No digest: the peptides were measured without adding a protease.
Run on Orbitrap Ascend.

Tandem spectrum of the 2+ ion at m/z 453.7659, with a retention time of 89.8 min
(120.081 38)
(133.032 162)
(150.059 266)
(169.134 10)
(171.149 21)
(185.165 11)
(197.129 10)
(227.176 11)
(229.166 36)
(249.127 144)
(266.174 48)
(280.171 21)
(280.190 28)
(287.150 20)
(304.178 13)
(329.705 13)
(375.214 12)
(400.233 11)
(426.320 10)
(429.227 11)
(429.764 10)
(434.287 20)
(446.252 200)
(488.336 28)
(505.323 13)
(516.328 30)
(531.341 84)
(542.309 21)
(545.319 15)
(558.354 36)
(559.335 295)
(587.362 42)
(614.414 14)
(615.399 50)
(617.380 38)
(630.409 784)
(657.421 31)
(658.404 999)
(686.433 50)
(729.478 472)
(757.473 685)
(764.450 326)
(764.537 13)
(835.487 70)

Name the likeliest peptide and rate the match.
  AAFRIVVM - 99%

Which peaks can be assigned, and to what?
150.059 y1, 249.127 y2, 617.380 y5, 764.450 y6, 835.487 y7, 446.252 b4, 559.335 b5, 280.171 b5^2, 658.404 b6, 329.705 b6^2, 757.473 b7, 429.227 b4-17, 542.309 b5-17, 531.341 a5, 630.409 a6, 729.478 a7, 304.178 FR internal, 375.214 AFR internal, 516.328 FRIV internal, 120.081 immonium F

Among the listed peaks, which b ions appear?
b4, b5, b6 and b7.